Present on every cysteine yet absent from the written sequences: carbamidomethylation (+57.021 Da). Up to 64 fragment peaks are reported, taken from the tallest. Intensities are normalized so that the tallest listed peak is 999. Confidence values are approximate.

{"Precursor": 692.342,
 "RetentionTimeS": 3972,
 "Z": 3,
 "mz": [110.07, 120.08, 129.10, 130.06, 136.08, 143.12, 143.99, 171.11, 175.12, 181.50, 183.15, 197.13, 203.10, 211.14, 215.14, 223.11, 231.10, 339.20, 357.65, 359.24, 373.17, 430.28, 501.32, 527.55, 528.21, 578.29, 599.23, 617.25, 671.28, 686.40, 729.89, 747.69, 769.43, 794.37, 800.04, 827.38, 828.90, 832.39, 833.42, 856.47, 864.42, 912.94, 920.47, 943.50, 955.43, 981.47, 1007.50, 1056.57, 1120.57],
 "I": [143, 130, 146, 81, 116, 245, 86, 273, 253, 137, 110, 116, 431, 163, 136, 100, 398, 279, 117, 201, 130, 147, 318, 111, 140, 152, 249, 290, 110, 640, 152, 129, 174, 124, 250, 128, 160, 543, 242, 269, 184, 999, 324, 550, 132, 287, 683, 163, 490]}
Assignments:
- 175.12: y1
- 359.24: y3
- 430.28: y4
- 501.32: y5
- 686.40: y7
- 833.42: y8
- 920.47: y9
- 1007.50: y10
- 1120.57: y11
- 729.89: y14^2+
- 231.10: b2
- 617.25: b6
- 827.38: b8
- 955.43: b9
- 769.43: y8-64
- 856.47: y9-64
- 943.50: y10-64
- 599.23: b6-18
- 203.10: a2
- 183.15: int PL-28
- 211.14: int PL
- 339.20: int PLQ
Candidate peptides:
- TEAEDAPLQLSSM[Oxidation]GQAAALR	very strong
PTMs: oxidation on M13
Formula: C85H143N25O33S
Calculated mass: 2074.0001 Da
Intensity explained: 56%
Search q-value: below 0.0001

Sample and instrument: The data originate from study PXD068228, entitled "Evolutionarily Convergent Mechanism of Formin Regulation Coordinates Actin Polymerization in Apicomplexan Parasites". In terms of species, the sample is from Toxoplasma gondii ME49. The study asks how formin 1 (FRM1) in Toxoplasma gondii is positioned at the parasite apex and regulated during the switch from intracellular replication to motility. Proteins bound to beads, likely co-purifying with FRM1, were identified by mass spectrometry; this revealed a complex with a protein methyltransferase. Conditions of this sample: strain: ME49; extract: in-gel tryptic digest. The proteins had been digested by trypsin. Acquired on Orbitrap Eclipse.